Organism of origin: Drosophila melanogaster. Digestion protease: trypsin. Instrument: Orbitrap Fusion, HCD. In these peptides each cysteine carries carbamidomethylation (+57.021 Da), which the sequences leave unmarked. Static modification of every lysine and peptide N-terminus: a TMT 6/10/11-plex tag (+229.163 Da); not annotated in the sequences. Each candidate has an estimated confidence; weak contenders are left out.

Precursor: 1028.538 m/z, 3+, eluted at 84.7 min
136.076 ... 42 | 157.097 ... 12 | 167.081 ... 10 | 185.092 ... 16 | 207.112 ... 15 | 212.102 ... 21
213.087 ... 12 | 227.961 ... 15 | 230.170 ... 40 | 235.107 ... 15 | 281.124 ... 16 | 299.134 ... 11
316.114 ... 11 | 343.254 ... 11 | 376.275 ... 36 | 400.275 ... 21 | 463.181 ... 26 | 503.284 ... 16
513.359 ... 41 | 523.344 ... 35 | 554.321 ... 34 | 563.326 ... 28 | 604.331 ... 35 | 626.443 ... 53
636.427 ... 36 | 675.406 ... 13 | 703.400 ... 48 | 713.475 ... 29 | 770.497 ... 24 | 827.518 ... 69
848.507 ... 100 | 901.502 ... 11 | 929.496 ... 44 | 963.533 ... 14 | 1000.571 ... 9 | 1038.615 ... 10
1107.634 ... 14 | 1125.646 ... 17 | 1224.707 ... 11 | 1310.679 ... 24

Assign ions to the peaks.
y1 +K (376.275), y2 +F (523.344), y3 +L (636.427), y5 +PD (848.507), y6 +D (963.533), y9 +PSY (1310.679), b2 +GI (400.275), b3 +I (513.359), b4 +I (626.443), b5 +S (713.475), b6 +G (770.497), b7 +G (827.518), b9 +PN (1038.615), b10 +S (1125.646), b11 +V (1224.707), b10-H2O (1107.634), internal PS-CO (157.097), internal PS-H2O (167.081), internal PS (185.092), internal YA-CO (207.112), internal PN (212.102), internal DP (213.087), internal YA (235.107), internal PNS-H2O (281.124), internal PNS (299.134), internal AED (316.114), internal PSYD (463.181), imm Y (136.076), cleaved tag (230.170)

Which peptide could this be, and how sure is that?
#1 GIIISGGPNSVYAEDAPSYDPDLFK (confidence 0.99)